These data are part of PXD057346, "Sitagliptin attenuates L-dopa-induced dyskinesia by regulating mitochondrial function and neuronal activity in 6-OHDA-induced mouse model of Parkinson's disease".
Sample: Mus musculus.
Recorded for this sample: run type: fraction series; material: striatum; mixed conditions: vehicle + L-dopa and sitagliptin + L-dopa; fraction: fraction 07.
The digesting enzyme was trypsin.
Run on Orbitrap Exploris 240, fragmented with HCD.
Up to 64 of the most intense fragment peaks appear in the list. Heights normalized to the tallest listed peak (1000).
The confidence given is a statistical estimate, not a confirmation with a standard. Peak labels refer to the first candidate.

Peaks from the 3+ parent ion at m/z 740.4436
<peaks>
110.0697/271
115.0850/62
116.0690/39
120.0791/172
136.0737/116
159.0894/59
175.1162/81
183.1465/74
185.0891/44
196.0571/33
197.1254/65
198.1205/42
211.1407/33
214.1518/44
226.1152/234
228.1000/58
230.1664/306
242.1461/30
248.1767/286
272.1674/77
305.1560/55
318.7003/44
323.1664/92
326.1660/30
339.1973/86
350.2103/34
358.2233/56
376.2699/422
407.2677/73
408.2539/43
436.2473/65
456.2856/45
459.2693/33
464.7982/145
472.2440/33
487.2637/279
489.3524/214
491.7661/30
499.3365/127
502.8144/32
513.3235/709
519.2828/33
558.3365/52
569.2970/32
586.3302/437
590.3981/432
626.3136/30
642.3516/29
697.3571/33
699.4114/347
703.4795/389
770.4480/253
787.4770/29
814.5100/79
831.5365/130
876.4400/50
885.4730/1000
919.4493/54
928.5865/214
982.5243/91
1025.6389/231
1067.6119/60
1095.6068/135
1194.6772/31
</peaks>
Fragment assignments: {"183.1465": "internal PL-CO", "197.1254": "internal VP", "198.1205": "internal PQ-CO", "211.1407": "internal PL", "214.1518": "internal QL-CO", "226.1152": "internal PQ", "230.1664": "tag ion", "242.1461": "internal QL", "323.1664": "internal PPQ", "326.1660": "internal DPL", "339.1973": "internal PQL", "358.2233": "b1", "376.2699": "y1", "407.2677": "y5-H2O^2+", "436.2473": "internal PPQL", "456.2856": "y6-NH3^2+", "459.2693": "a2", "464.7982": "y6^2+", "487.2637": "b2", "489.3524": "y2", "513.3235": "y7^2+", "558.3365": "a3", "586.3302": "b3", "590.3981": "y3", "699.4114": "b4", "703.4795": "y4", "770.4480": "b5", "814.5100": "y5-NH3", "831.5365": "y5", "885.4730": "b6", "928.5865": "y6", "982.5243": "b7", "1025.6389": "y7", "1067.6119": "a8", "1095.6068": "b8", "1194.6772": "b9"}
ID: (+229.16)-QEVLADPLVPPQLTIK(+229.16)
Confidence: 99%
Molecular formula: C97[13C]8H177N21[15N]2O28; Calculated mass: 2218.3343 Da; Precursor mass error: -11.4 ppm; Backbone bonds with an ion: 15 of 15; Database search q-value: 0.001; From protein: NADH-ubiquinone oxidoreductase 75 kDa subunit, mitochondrial (Ndufs1, Q91VD9); Protein positions: 677-692; Species: Mus musculus; Measured neutral mass: 2218.309 Da; Residues whose order the peaks leave open: none